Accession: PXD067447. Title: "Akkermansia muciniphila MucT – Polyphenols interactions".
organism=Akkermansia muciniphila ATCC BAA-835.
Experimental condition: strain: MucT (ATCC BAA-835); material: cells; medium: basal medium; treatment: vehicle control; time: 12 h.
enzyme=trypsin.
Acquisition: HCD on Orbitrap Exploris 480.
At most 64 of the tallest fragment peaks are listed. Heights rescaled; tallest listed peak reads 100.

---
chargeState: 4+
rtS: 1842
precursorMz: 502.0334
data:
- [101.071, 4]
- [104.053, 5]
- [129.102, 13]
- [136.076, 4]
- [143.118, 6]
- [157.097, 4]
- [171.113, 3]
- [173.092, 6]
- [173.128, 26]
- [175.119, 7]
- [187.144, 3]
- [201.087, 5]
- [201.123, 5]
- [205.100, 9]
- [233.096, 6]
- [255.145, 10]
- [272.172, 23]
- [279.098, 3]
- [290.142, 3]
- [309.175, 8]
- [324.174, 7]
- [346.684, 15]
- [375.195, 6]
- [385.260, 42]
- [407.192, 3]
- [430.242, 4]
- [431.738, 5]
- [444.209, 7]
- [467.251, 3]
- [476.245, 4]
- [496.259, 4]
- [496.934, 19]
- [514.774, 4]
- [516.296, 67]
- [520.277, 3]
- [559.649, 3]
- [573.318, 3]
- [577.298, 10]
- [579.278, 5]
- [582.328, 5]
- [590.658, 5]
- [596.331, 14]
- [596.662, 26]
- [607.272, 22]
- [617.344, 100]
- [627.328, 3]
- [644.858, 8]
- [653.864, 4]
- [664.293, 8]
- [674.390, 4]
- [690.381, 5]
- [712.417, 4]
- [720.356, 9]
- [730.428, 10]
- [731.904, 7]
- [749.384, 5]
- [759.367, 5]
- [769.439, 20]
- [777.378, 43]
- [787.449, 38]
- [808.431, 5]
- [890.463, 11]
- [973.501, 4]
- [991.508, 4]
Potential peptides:
#1 TVQTLDALKNLGFKEATR: highly likely
Mods: none; Chemical formula: C88H149N25O28; Precursor error: +2.0 ppm; Backbone bonds with an ion: 8 of 17; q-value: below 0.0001; Protein match: DNA-directed RNA polymerase subunit beta' (rpoC, B2UQY1); Position in protein: 628-645; Organism: Akkermansia muciniphila; Neutral mass: 2004.104 Da
Fragment assignments: [(175.119, "y1"), (476.245, "y4"), (808.431, "y7"), (582.328, "y10(2+)"), (674.390, "y12(2+)"), (731.904, "y13(2+)"), (559.649, "y15(3+)"), (201.123, "b2"), (173.128, "a2"), (101.071, "Q immonium")]
Probably co-isolated: AEKDYIGLTMLPR [z=3] - b2 201.087, y2 272.172, b4 444.209, y4 516.296, b5 607.272, y5 617.344, b6 720.356, y6 730.428, b7 777.378, y7 787.449, b8 890.463, b9 991.508